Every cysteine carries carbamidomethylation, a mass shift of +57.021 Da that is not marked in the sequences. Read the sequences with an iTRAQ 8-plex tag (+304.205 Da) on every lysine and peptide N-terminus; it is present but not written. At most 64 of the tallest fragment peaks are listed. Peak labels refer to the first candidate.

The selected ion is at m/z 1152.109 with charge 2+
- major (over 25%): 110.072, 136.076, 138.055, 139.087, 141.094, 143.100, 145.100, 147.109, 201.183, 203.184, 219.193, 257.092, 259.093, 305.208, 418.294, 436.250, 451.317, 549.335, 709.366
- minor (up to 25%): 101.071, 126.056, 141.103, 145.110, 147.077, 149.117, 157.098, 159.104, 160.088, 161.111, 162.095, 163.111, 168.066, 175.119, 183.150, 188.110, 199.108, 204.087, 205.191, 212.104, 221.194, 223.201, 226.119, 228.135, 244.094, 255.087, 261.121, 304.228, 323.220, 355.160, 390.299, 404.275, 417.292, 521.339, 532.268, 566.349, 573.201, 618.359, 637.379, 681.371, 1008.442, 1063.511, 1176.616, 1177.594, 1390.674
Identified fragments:
m/z 451.317: y1 +K
m/z 566.349: y2 +D
m/z 637.379: y3 +A
m/z 418.294: b1 +L
m/z 549.335: b2 +M
m/z 709.366: b3 +C
m/z 1063.511: b6 +PQE
m/z 1176.616: b7 +I
m/z 1390.674: b9 +VD
m/z 390.299: a1
m/z 521.339: a2
m/z 681.371: a3
m/z 355.160: internal PQE
m/z 101.071: immonium Q
m/z 136.076: immonium Y
Interpretation: LMCPQEIVDYIADK, confident
Elemental formula: C88[13C]14H167N23[15N]2O30S2
Calculated monoisotopic mass: 2302.2163 Da
Intensity explained: 28%
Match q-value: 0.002
From protein: Acyl carrier protein, mitochondrial (NDUFAB1, O14561)
Species: Homo sapiens
Observed mass: 2302.203 Da
Order not fixed by the main ion series: P4-E6, V8-D9, Y10-I11

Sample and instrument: The material is from Homo sapiens. Sample details: material: uterosacral ligament connective tissue. Peptides were produced with trypsin as the protease. Source instrument: Q Exactive.